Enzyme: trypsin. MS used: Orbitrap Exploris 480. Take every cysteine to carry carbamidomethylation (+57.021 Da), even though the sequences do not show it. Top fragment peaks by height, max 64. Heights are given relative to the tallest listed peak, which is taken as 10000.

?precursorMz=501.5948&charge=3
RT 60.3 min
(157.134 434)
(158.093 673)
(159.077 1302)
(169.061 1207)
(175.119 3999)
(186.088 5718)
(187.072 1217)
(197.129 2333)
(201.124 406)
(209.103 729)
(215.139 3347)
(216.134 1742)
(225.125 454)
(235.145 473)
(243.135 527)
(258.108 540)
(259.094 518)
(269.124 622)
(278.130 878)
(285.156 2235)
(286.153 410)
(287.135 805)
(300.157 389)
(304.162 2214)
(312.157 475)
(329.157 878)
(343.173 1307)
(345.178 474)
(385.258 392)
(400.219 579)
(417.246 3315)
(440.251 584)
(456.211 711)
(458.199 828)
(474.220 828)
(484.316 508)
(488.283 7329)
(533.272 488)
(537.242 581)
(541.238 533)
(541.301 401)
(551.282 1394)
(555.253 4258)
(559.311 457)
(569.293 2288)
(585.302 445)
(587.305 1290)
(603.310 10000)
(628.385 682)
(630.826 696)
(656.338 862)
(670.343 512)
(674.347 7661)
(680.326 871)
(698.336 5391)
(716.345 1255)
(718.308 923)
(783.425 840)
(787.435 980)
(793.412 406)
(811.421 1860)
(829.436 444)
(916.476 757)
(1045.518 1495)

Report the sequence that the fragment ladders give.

The precursor m/z of 501.5948 at charge 3+ translates to a neutral mass of 1501.763 Da.

y series, read from the C-terminus, beginning at water plus a proton (19.018):
y1 175.119: +156.101 = R
y2 304.162: +129.043 = E
y3 417.246: +113.084 = L/I
y4 488.283: +71.037 = A
y5 603.310: +115.027 = D
y6 674.347: +71.037 = A
y7 787.435: +113.088 = L/I
y8 916.476: +129.041 = E
y9 1045.518: +129.042 = E
Subtract the last y ion from the whole peptide (MH+): 457.25 = a gap, left open

From the N-terminus, the b series, with one proton (1.007) as its origin:
b2 243.135: +242.128 = a gap that may be E + L/I, or K + N (this step gives no order)
b(n) 587.305: +344.170 = a gap, left open
b(n) 716.345: +129.040 = E
b(n) 829.436: +113.091 = L/I

b 243.135 plus y 1045.518 differs from the neutral mass plus two protons by 215.12 = a gap that may be K + S (this step gives no order)

So far the sequence reads {242.128}{215.12}EELADALER, with masses in place of the unread parts. L = Leu or Ile.

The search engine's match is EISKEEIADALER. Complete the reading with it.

242.128 = EI (calculated 242.127)
215.12 = SK (calculated 215.127)
Whole peptide: calculated 1501.762 Da, measured 1501.763.

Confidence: high, 99%
Fragment ions: 603.31 -> y5 | 674.35 -> y6 | 488.28 -> y4 | 698.34 -> b6-18 | 175.12 -> y1 | 215.14 -> a2 | 417.25 -> y3 | 569.29 -> b5-18 | 304.16 -> y2 | 811.42 -> b7-18 | 216.13 -> SK internal | 1045.52 -> y9 | 159.08 -> AD-28 internal | 587.31 -> b5 | 716.35 -> b6 | 187.07 -> AD internal | 787.44 -> y7 | 656.34 -> y6-18 | 474.22 -> SKEE internal | 287.14 -> y2-17 | 916.48 -> y8 | 630.83 -> y11^2 | 158.09 -> y1-17 | 440.25 -> b4-18 | 400.22 -> y3-17 | 258.11 -> ADA internal | 243.14 -> b2 | 259.09 -> EE internal | 312.16 -> b3-18 | 345.18 -> SKE internal | 559.31 -> a5 | 225.13 -> b2-18 | 585.30 -> y5-18 | 829.44 -> b7 | 286.15 -> y2-18 | 201.12 -> IS internal | 300.16 -> IAD internal